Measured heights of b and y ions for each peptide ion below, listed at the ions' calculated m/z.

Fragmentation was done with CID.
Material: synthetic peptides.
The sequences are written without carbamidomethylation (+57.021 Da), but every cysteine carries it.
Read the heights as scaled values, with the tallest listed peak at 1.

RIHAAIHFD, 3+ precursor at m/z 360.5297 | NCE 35
134.045: 0.01 "y1"
204.129: 0.31 "b3^2+"
239.648: 0.18 "b4^2+"
270.192: 0.09 "b2"
275.166: 0.11 "b5^2+"
281.113: 0.40 "y2"
301.650: 0.02 "y5^2+"
331.708: 0.04 "b6^2+"
337.169: 0.15 "y6^2+"
400.238: 1.00 "b7^2+"
405.698: 0.05 "y7^2+"
407.251: 0.46 "b3"
418.172: 0.05 "y3"
462.240: 0.01 "y8^2+"
473.772: 0.04 "b8^2+"
478.288: 0.03 "b4"
531.256: 0.21 "y4"
549.326: 0.06 "b5"
602.293: 0.19 "y5"
662.410: 0.37 "b6"
673.330: 0.14 "y6"

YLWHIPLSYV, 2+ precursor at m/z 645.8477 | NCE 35
277.155: 0.05 "b2"
281.150: 0.21 "y2"
368.182: 0.07 "y3"
414.734: 0.01 "y7^2+"
462.261: 0.03 "b7^2+"
463.234: 0.02 "b3"
481.266: 0.04 "y4"
505.777: 0.04 "b8^2+"
507.774: 0.05 "y8^2+"
564.316: 0.11 "y9^2+"
578.318: 1.00 "y5"
587.308: 0.74 "b9^2+"
600.293: 0.11 "b4"
691.403: 0.03 "y6"
713.377: 0.43 "b5"
810.430: 0.04 "b6"
828.461: 0.04 "y7"
923.514: 0.29 "b7"
1010.546: 0.37 "b8"
1014.541: 0.13 "y8"
1173.609: 0.10 "b9"

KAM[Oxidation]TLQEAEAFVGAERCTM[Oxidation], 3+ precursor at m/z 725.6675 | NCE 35
267.101: 0.04 "y2"
281.157: 0.02 "b5^2+"
392.160: 0.02 "y6^2+"
409.707: 0.04 "b7^2+"
420.671: 0.07 "y7^2+"
427.132: 0.10 "y3"
445.226: 0.02 "b8^2+"
448.222: 0.02 "b4"
470.205: 0.06 "y8^2+"
509.747: 0.06 "b9^2+"
543.739: 0.08 "y9^2+"
545.266: 0.13 "b10^2+"
561.307: 0.13 "b5"
579.258: 0.05 "y10^2+"
583.233: 0.17 "y4"
618.800: 0.24 "b11^2+"
643.779: 0.35 "y11^2+"
668.334: 0.42 "b12^2+"
679.297: 0.05 "y12^2+"
689.365: 1.00 "b6"
696.845: 0.28 "b13^2+"
712.275: 0.21 "y5"
732.364: 0.03 "b14^2+"
783.312: 0.11 "y6"
796.885: 0.17 "b15^2+"
807.848: 0.02 "y14^2+"
818.408: 0.02 "b7"
840.334: 0.51 "y7"
864.390: 0.02 "y15^2+"
874.935: 0.53 "b16^2+"
889.445: 0.05 "b8"
914.914: 0.02 "y16^2+"
939.402: 0.11 "y8"
954.951: 0.35 "b17^2+"
988.432: 0.02 "y17^2+"
1005.475: 0.83 "b18^2+"
1018.487: 0.03 "b9"
1023.950: 0.06 "y18^2+"
1086.471: 0.04 "y9"
1089.525: 0.04 "b10"
1157.508: 0.03 "y10"
1236.593: 0.03 "b11"
1286.550: 0.05 "y11"
1335.661: 0.02 "b12"

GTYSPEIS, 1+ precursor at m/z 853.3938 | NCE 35
409.172: 0.03 "b4"
445.229: 0.43 "y4"
532.261: 0.10 "y5"
635.267: 0.10 "b6"
695.325: 0.06 "y6"
748.351: 1.00 "b7"

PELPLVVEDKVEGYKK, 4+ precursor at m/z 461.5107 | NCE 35
227.103: 0.01 "b2"
248.150: 0.02 "y4^2+"
340.187: 0.03 "b3"
365.861: 0.01 "y9^3+"
398.884: 0.48 "y10^3+"
426.253: 0.03 "y7^2+"
431.906: 0.10 "y11^3+"
437.239: 0.19 "b4"
438.271: 0.02 "y3"
483.766: 0.11 "y8^2+"
495.293: 0.02 "y4"
501.952: 0.02 "y13^3+"
539.647: 0.42 "y14^3+"
548.288: 0.32 "y9^2+"
550.324: 0.32 "b5"
582.661: 0.05 "y15^3+"
597.822: 1.00 "y10^2+"
647.356: 0.15 "y11^2+"
649.392: 0.26 "b6"
674.872: 0.01 "b12^2+"
748.460: 0.02 "b7"

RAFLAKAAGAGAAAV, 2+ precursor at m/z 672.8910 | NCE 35
228.146: 0.02 "b2"
375.214: 0.08 "b3"
379.737: 0.01 "b7^2+"
388.219: 0.03 "y5"
393.727: 0.02 "y10^2+"
415.256: 0.03 "b8^2+"
443.767: 0.05 "b9^2+"
459.256: 0.05 "y6"
479.285: 0.06 "b10^2+"
488.298: 0.24 "b4"
507.796: 0.07 "b11^2+"
516.278: 0.05 "y7"
543.314: 0.26 "b12^2+"
559.335: 0.53 "b5"
578.833: 0.52 "b13^2+"
587.315: 0.14 "y8"
594.840: 0.02 "y14^2+"
614.352: 1.00 "b14^2+"
658.352: 0.05 "y9"
687.430: 0.33 "b6"
758.467: 0.33 "b7"
786.447: 0.07 "y10"
829.504: 0.32 "b8"
857.484: 0.05 "y11"
886.526: 0.10 "b9"
957.563: 0.14 "b10"
970.568: 0.02 "y12"
1014.584: 0.03 "b11"
1085.621: 0.04 "b12"
1117.636: 0.02 "y13"
1156.659: 0.02 "b13"

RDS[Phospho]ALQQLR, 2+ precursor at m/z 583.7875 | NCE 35
175.119: 0.09 "y1"
255.589: 0.08 "b4^2+"
272.135: 0.57 "b2"
272.664: 0.05 "y4^2+"
288.203: 0.15 "y2"
312.131: 0.04 "b5^2+"
364.724: 0.01 "y6^2+"
416.262: 0.23 "y3"
439.134: 0.10 "b3"
448.223: 0.04 "y7^2+"
496.732: 0.02 "b8^2+"
505.737: 0.07 "y8^2+"
510.171: 0.03 "b4"
544.320: 1.00 "y4"
623.255: 0.23 "b5"
657.404: 0.13 "y5"
728.441: 0.67 "y6"
751.313: 0.12 "b6"
879.372: 0.11 "b7"
895.440: 0.45 "y7"
992.456: 0.17 "b8"
1010.467: 0.04 "y8"